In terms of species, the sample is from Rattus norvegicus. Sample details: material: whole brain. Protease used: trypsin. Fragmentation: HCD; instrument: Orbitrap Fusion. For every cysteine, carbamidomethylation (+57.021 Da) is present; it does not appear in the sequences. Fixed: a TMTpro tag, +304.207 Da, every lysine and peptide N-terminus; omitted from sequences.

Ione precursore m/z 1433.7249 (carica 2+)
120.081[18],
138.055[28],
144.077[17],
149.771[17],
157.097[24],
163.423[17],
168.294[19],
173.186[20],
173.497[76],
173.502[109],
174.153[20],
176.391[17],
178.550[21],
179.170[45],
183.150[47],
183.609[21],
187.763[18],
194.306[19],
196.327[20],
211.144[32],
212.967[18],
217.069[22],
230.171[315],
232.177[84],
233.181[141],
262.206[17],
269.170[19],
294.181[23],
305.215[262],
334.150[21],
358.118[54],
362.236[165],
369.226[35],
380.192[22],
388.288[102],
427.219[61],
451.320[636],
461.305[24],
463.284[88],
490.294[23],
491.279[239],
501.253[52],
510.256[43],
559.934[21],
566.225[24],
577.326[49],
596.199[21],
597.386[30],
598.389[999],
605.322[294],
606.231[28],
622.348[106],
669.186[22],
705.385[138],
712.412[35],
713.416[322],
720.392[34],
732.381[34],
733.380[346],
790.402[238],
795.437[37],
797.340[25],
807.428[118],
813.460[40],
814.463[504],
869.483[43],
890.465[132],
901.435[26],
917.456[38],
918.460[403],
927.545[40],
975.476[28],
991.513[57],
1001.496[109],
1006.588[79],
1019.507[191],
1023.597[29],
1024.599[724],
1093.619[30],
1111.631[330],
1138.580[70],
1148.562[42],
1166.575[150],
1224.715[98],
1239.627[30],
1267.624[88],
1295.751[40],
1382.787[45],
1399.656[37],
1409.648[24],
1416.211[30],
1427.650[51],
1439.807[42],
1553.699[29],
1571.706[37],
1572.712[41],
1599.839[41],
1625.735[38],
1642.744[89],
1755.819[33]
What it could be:
#1 GENQGQTFTCGSALSPITDFK [almost certain]
Elemental formula: C112[13C]14H198N28[15N]4O41S | Calculated mass: 2865.4464 Da | Bonds covered: 20 of 20 | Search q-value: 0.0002 | Protein's organism: Rattus norvegicus | Residues whose order the peaks leave open: none
Interpreted peaks:
F immonium	120.08
int(PI-CO)	183.15
int(PI)	211.14
intact tag	305.22
b1	362.24
int(PITD)	427.22
y1	451.32
a2	463.28
b2	491.28
a3	577.33
y2	598.39
b3	605.32
a4	705.39
y3	713.42
b4	733.38
b5	790.40
y4	814.46
a6	890.47
b6-NH3	901.44
b6	918.46
y5	927.55
a7	991.51
b7-H2O	1001.50
y6-H2O	1006.59
b7	1019.51
y6	1024.60
y7-H2O	1093.62
y7	1111.63
a8	1138.58
b8-H2O	1148.56
b8	1166.58
y8	1224.72
a9	1239.63
b9	1267.62
y9	1295.75
y10	1382.79
a10	1399.66
b10-H2O	1409.65
b10	1427.65
y11	1439.81
b12-H2O	1553.70
b12	1571.71
b12 iso1	1572.71
y12	1599.84
b13	1642.74
b14	1755.82